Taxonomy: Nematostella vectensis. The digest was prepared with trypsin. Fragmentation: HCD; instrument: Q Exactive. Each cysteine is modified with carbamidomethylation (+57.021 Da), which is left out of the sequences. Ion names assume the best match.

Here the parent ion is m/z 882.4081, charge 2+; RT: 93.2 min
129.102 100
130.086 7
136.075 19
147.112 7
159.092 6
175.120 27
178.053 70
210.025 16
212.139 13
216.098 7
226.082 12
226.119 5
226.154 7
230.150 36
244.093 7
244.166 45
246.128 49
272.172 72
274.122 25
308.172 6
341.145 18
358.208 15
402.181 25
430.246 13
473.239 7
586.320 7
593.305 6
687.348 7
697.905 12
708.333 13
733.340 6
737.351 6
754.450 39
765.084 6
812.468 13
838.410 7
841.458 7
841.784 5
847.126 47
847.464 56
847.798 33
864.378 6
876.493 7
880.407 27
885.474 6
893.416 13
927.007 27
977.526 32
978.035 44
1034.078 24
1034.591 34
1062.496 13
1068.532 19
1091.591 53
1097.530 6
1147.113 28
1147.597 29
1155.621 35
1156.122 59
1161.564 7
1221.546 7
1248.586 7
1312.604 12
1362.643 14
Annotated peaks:
129.102	y(1)-H2O
130.086	y(1)-NH3
147.112	y(1)
159.092	immonium W
226.154	y(2)-H2O
244.166	y(2)
246.128	a(2)
274.122	b(2)
402.181	b(3)
430.246	y(3)
687.348	y(6)
1062.496	y(9)
1161.564	y(10)
1248.586	y(11)
1362.643	y(12)
Sequences that fit: {"CLQNSVM[Oxidation]DIDAAWPK": "confident"}
Molecular formula: C75H118N20O25S2 | Monoisotopic mass: 1762.8018 Da | Share of listed intensity explained: 24% | Bond coverage: 9 of 14 | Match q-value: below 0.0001 | Source protein: Uncharacterized protein (NEMVEDRAFT_v1g247512, A7SUN8) | Location: 192-206 | Residues the ladder does not order: C1-L2, M7-I9, D10-A12